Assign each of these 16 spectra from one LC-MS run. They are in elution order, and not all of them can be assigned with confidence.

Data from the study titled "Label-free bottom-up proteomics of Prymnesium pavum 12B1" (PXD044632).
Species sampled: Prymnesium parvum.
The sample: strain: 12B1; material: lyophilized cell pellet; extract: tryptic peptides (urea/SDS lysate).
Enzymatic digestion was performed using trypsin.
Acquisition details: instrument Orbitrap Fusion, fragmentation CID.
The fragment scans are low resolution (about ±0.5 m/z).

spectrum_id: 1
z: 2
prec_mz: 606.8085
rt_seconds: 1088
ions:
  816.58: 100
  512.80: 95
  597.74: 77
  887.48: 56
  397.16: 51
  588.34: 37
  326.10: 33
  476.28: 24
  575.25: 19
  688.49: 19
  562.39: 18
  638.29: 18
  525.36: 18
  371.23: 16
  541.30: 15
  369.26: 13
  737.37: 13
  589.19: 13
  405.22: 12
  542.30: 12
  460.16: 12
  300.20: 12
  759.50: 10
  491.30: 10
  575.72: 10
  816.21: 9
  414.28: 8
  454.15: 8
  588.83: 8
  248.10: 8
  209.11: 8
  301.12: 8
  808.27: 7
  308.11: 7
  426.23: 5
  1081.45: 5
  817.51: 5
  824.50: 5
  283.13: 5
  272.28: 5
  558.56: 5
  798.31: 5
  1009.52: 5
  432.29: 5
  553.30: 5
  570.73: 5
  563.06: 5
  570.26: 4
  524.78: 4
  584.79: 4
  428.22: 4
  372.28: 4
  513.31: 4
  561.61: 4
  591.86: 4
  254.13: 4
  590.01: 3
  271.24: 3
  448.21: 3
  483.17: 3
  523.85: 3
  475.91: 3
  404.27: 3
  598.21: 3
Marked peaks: y5 405.22, y6 476.28, y7 575.25, y8 688.49, y9 759.50, y10 816.58, y11 887.48, y12^2 512.80, y13^2 541.30, b3 326.10, b4 397.16, b5 454.15, b6 525.36, b7 638.29, b8 737.37, b12 1009.52, y9-H2O^2 371.23, b3-H2O 308.11, a5 426.23, a4 or b8^2 369.26, parent-H2O^2 597.74, y10 13C 817.51
Proposed sequence: MGHAGAIVAGGSGK
Assignment confidence: 0.99

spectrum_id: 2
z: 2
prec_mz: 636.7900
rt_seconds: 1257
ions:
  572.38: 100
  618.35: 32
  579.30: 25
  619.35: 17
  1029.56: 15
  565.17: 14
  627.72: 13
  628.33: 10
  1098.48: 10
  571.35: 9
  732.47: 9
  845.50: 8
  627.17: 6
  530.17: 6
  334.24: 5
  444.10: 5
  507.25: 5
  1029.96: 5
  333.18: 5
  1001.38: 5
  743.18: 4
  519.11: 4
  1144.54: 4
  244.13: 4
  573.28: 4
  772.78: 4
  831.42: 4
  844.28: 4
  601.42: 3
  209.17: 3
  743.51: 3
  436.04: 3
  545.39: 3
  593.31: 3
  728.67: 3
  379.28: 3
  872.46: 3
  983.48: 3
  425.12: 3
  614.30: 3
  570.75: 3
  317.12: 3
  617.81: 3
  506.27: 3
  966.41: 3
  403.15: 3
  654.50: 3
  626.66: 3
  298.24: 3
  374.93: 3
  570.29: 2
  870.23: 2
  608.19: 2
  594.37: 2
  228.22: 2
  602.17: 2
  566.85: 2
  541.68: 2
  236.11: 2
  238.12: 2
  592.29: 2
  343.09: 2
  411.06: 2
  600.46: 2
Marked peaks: y3 403.15, y6 743.18, y7 872.46, y8 1001.38, y9^2 579.30, b4 530.17, b5 627.17, b7 870.23, b9 1098.48, b8-NH3 966.41, a2 244.13, parent-H2O^2 627.72
Proposed sequence: DREEPNEIDR
Assignment confidence: 0.99

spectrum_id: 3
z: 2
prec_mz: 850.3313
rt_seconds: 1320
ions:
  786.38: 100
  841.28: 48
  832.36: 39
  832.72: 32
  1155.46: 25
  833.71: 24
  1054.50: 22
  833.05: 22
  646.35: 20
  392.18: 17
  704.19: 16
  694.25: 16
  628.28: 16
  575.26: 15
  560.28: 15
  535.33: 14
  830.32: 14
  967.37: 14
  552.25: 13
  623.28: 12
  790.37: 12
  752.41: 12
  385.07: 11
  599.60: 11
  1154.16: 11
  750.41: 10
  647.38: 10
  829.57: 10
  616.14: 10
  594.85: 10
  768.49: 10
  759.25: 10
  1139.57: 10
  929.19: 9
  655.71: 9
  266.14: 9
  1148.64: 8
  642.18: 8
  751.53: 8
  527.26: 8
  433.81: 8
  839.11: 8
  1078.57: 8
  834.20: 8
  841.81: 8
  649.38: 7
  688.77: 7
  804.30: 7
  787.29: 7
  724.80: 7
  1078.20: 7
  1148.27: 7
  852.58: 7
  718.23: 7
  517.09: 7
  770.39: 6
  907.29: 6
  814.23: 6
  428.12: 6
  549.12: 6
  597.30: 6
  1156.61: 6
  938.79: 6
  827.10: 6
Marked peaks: y3 392.18, y4 552.25, y5 623.28, y6 694.25, y9 967.37, y10 1054.50, y11 1155.46, y15^2 750.41, b7 646.35, b13 1148.64, b6-H2O 527.26, b7-H2O 628.28, b9-H2O 830.32, parent-H2O^2 841.28, b7 13C 647.38, y11 13C 1156.61
Proposed sequence: AETGDATSDGTAAC[Carbamidomethyl]GC[Carbamidomethyl]R
Assignment confidence: 0.99

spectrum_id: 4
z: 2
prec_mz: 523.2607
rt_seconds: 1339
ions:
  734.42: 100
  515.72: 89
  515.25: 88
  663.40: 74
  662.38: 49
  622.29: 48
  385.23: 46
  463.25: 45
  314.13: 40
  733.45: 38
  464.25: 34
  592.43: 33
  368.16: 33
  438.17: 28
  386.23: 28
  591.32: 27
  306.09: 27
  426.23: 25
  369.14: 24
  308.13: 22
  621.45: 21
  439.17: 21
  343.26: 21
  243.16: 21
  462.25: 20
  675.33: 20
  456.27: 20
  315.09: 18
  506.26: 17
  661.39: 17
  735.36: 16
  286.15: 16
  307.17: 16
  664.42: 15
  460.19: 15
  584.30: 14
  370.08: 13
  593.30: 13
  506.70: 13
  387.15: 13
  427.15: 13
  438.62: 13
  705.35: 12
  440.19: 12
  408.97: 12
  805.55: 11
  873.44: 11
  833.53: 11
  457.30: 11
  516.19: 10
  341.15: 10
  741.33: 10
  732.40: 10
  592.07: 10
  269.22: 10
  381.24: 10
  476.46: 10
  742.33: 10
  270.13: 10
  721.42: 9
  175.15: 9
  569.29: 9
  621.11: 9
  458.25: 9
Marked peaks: y1 175.15, y2 306.09, y4 462.25, y6 661.39, y7 732.40, b3 243.16, b4 314.13, b5 385.23, b6 456.27, b7 584.30, b5-NH3 368.16, b6-H2O 438.17, a4 286.15, parent-NH3^2 515.25
Proposed sequence: AGNAAAQGVMR
Assignment confidence: 0.99

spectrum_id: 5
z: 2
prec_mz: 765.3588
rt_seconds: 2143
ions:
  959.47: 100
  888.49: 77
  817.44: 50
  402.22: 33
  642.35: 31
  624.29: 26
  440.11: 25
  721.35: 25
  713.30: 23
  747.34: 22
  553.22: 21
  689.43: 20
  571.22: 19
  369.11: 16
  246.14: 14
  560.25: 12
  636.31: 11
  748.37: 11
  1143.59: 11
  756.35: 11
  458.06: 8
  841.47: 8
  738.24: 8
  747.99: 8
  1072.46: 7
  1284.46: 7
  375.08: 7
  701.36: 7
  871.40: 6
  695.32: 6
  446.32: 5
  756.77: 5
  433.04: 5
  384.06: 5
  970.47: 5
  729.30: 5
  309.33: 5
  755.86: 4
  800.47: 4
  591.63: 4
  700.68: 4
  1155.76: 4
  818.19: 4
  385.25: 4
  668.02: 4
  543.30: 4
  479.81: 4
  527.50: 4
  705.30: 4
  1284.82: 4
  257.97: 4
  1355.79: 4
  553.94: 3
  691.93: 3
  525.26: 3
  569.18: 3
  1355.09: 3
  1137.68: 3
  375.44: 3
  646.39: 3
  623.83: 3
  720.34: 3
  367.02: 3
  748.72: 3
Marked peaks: y2 246.14, y3 375.08, y4 446.32, y5 560.25, y6 689.43, y7 817.44, y8 888.49, y9 959.47, y10 1072.46, y11 1143.59, y12^2 636.31, b4 458.06, b5 571.22, b6 642.35, b7 713.30, b8 841.47, b9 970.47, b12 1284.46, b13 1355.79, y7-NH3 800.47, y8-NH3 871.40, b3-H2O 369.11, b4-H2O 440.11, b5-H2O 553.22, b6-H2O 624.29, b7-H2O 695.32, parent-H2O^2 756.35
Proposed sequence: EEQALAAQENAEAR
Assignment confidence: 0.99

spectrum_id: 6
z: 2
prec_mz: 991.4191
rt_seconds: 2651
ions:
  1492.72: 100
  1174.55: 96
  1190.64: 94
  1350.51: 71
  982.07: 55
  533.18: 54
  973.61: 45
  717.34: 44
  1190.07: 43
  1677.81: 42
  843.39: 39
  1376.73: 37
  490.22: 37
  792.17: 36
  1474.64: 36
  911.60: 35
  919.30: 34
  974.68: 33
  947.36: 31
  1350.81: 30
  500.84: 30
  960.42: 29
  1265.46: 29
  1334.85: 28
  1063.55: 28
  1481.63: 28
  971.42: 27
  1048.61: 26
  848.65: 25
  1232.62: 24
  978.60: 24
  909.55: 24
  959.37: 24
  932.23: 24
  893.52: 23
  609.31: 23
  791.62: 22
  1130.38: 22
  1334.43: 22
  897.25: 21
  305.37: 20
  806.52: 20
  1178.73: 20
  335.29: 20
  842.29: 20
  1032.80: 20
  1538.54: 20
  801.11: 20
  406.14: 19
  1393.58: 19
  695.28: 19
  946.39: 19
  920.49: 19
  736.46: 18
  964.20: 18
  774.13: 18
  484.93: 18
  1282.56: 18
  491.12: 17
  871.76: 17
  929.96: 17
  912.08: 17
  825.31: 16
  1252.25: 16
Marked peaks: y3 305.37, y5 490.22, y7 717.34, y11 1190.64, y12 1350.51, y13 1481.63, y14 1538.54, b8 792.17, b12 1265.46, b13 1393.58, b14 1492.72, b16 1677.81, b8-H2O 774.13, parent-H2O^2 982.07
Proposed sequence: AAVDSGMC[Carbamidomethyl]PNDM[Oxidation]QVGQTGK
Assignment confidence: 0.90
Alternatives: AAVDSGM[Oxidation]C[Carbamidomethyl]PNDMQVGQTGK, probability 0.10
The doubt is over which residue is modified.

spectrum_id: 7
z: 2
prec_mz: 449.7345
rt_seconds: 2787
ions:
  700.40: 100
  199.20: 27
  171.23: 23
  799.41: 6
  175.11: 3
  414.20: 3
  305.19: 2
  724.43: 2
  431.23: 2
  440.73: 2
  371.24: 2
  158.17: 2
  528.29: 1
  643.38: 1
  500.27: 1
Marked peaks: y6 700.40, y7 799.41, b2 199.20, b4 371.24, b5-H2O 500.27, a2 171.23
Proposed sequence: VVGDFYAK
Assignment confidence: 0.99

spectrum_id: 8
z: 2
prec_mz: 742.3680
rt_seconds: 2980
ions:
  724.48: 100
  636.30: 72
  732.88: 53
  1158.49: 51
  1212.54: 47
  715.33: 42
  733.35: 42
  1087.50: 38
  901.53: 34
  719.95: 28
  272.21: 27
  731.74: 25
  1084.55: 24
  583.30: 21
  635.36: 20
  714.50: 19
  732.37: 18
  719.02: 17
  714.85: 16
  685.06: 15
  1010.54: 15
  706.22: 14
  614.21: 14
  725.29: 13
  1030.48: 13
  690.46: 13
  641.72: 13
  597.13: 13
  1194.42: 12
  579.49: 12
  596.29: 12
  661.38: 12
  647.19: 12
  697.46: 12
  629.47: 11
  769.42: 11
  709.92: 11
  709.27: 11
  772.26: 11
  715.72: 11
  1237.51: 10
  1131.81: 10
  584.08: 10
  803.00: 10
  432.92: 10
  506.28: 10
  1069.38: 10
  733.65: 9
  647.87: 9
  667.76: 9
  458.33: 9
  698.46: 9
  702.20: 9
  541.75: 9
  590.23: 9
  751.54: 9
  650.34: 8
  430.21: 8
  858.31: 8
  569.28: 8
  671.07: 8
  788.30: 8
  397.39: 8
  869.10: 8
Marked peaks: y2 272.21, y6 715.33, y8 901.53, y9 1030.48, y10 1087.50, y11 1158.49, y12^2 636.30, b4 397.39, b6 583.30, b8 769.42, b11 1084.55, b12 1212.54, parent-H2O^2 732.88
Proposed sequence: LVIAGEGEGEEQPR
Assignment confidence: 0.99

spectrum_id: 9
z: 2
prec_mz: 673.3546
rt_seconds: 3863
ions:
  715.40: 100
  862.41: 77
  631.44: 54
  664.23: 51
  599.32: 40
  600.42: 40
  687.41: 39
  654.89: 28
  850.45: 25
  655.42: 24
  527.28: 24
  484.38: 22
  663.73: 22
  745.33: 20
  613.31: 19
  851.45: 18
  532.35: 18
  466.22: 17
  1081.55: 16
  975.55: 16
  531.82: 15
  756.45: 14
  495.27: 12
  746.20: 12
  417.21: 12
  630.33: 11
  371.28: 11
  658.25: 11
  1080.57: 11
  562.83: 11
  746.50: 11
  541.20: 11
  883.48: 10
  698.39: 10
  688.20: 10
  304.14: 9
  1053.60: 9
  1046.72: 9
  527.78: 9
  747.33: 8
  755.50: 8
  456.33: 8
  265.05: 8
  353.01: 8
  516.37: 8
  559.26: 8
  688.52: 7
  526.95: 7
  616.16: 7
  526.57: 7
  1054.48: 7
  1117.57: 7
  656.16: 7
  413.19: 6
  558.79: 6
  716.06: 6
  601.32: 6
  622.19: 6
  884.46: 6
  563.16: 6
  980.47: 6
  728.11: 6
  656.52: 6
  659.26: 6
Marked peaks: y7 715.40, y8 862.41, y9 975.55, y10 1046.72, y11 1117.57, y11^2 559.26, b4 371.28, b5 484.38, b6 631.44, y7-NH3 698.39, b5-H2O 466.22, b6-H2O 613.31, b11-H2O 1053.60, a5 456.33, parent-H2O^2 664.23
Proposed sequence: EVAALFPGQGTQK
Assignment confidence: 0.99

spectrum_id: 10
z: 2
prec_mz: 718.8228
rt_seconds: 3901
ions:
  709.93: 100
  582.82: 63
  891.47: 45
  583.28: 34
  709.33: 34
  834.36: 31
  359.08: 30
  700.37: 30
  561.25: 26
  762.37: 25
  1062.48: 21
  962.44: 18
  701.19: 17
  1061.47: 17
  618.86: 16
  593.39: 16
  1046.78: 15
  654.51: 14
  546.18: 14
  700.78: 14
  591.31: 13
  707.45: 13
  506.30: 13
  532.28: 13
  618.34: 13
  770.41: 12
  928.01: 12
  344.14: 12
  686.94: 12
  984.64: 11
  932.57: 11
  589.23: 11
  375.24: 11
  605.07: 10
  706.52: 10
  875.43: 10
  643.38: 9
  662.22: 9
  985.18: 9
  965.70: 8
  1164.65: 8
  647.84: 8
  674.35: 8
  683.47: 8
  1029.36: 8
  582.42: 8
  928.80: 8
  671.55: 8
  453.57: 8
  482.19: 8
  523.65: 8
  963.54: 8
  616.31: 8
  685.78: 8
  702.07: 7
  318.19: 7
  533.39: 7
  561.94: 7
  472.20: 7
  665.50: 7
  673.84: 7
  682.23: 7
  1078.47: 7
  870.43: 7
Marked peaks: y3 359.08, y4 506.30, y5 593.39, y8 834.36, y9 891.47, y10 962.44, y12^2 605.07, b3 344.14, b5 546.18, b7 700.37, b11 1078.47, b7-H2O 682.23, y13^2 or y6-H2O 662.22, parent-H2O^2 709.93, y10 13C 963.54
Proposed sequence: LDDMAGPGSSFPSR
Assignment confidence: 0.99

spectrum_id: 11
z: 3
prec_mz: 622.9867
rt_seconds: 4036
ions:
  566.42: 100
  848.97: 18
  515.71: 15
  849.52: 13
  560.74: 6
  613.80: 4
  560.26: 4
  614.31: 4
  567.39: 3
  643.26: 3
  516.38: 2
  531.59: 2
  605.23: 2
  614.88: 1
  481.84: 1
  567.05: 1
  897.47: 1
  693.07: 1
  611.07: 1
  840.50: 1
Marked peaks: y13^2 643.26, y17^2 848.97, y17^3 566.42
Proposed sequence: GLPNTVSGVEAAHSLSAEK
Assignment confidence: 0.60
Alternatives: something unlisted, probability 0.40

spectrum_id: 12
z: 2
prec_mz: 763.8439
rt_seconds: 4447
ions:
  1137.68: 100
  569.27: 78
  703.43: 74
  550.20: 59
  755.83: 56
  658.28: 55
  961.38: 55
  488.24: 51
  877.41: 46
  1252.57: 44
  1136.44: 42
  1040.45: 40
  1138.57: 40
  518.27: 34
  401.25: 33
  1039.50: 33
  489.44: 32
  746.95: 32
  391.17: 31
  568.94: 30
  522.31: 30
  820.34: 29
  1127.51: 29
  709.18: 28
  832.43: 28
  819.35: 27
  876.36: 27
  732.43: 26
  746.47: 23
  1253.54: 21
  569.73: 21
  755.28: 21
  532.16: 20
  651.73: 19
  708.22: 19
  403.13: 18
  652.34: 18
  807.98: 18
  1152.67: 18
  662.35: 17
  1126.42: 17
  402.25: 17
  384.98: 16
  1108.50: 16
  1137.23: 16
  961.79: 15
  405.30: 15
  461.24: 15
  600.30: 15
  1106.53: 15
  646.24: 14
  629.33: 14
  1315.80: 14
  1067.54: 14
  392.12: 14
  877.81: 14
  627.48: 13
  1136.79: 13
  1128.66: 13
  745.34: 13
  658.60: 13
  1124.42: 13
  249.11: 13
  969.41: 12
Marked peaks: y3 401.25, y7 819.35, y8 876.36, y9 1039.50, y10 1136.44, y10^2 569.27, b4 391.17, b7 708.22, b11 1126.42, b11-H2O 1108.50, y4 or b5 488.24, parent-NH3^2 755.83
Proposed sequence: GFADPYGPYASPER
Assignment confidence: 0.90

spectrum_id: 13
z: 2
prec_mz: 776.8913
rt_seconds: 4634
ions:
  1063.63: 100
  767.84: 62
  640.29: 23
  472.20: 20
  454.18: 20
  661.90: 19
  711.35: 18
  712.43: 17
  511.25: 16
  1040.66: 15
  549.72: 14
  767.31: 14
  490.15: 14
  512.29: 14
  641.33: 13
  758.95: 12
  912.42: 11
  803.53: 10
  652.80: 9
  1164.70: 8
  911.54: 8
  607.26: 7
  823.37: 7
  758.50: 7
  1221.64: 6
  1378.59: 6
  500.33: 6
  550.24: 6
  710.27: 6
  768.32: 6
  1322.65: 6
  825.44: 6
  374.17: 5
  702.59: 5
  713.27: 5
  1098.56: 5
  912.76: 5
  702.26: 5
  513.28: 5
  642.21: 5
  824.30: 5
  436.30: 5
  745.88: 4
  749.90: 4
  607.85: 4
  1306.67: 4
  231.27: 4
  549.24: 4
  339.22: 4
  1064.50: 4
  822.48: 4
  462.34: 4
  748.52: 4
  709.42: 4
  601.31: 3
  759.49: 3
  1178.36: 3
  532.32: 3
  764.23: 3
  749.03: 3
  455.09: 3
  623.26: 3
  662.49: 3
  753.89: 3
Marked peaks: y5 601.31, y6 702.59, y7 803.53, y9 1063.63, y9^2 532.32, y10 1164.70, y11 1221.64, y12 1322.65, y12^2 661.90, b2 231.27, b5 490.15, b13 1378.59, y12-H2O^2 652.80, b5-H2O 472.20, a5 462.34, parent-H2O^2 767.84, y9 13C 1064.50
Proposed sequence: TETGTPYTTAELLR
Assignment confidence: 0.99

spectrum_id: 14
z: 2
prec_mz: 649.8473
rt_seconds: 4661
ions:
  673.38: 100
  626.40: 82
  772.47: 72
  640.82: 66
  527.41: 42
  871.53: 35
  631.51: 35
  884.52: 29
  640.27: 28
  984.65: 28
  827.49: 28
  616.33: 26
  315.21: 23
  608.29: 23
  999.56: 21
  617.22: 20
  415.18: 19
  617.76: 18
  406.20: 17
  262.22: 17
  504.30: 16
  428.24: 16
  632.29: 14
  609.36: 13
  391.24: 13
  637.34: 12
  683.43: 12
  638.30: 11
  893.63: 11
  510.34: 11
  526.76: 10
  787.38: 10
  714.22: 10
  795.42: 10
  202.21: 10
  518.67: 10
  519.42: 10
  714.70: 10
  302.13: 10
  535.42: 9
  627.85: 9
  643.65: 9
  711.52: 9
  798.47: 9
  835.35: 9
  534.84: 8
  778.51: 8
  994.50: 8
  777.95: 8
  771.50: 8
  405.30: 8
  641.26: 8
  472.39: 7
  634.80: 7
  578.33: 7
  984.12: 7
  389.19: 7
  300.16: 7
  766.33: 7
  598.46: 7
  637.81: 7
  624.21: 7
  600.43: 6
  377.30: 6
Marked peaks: y2 262.22, y3 391.24, y4 504.30, y7 827.49, y8 884.52, y9 999.56, b3 300.16, b4 415.18, b5 472.39, b8 795.42, y5-NH3 600.43, y7-H2O^2 405.30, parent-H2O^2 640.82
Proposed sequence: IGEDGPILLESR
Assignment confidence: 0.99

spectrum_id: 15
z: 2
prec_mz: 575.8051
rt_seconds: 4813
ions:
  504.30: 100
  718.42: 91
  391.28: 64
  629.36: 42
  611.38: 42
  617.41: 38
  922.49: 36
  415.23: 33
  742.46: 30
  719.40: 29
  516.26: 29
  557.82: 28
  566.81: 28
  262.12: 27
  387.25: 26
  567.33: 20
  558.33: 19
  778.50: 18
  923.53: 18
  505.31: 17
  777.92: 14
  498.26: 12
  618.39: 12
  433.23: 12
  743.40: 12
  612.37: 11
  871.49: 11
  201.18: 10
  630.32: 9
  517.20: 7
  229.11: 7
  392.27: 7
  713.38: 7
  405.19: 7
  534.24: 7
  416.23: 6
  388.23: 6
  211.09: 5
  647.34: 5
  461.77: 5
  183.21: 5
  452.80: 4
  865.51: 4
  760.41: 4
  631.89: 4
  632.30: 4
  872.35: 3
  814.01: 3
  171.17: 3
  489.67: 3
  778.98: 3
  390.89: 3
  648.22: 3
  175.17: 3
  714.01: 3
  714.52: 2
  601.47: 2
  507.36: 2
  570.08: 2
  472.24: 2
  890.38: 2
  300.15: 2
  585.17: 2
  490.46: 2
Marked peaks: y1 175.17, y2 262.12, y3 391.28, y4 504.30, y5 617.41, y6 718.42, y7 865.51, y8 922.49, y8^2 461.77, b2 229.11, b4 433.23, b5 534.24, b6 647.34, b7 760.41, b2-H2O 211.09, b4-H2O 415.23, b5-H2O 516.26, b6-H2O 629.36, b7-H2O 742.46, b8-H2O 871.49, a2 201.18, a4 405.19, parent-H2O^2 566.81, y3 13C 392.27, y4 13C 505.31, b5-H2O 13C 517.20, y5 13C 618.39, b6-H2O 13C 630.32, y6 13C 719.40, b7-H2O 13C 743.40, b8-H2O 13C 872.35, y8 13C 923.53
Proposed sequence: EVGFTIIESR
Assignment confidence: 0.99

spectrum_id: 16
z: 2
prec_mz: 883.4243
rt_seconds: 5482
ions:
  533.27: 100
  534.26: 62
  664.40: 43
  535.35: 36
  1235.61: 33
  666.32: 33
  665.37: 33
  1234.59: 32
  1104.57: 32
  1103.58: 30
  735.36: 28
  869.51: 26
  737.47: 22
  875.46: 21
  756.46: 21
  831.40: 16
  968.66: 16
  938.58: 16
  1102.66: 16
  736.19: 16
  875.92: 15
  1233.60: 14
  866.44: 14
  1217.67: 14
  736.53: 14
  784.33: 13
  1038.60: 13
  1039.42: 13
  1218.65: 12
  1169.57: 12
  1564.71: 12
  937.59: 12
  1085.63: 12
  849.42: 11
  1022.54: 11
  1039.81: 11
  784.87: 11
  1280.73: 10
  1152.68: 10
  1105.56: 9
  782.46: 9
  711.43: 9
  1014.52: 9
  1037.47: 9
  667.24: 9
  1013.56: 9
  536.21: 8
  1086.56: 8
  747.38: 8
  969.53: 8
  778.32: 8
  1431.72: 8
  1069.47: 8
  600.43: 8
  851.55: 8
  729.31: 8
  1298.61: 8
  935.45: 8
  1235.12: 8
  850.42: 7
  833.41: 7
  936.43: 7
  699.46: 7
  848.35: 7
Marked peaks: y5 533.27, y6 664.40, y7 735.36, y8 848.35, y9 935.45, b7 831.40, b10 1102.66, b11 1233.60, b13 1431.72, b9-H2O 1013.56, b9-NH3 1014.52, y7 13C 736.19
Proposed sequence: LVEQEMTSLAMPTMGK
Assignment confidence: 0.90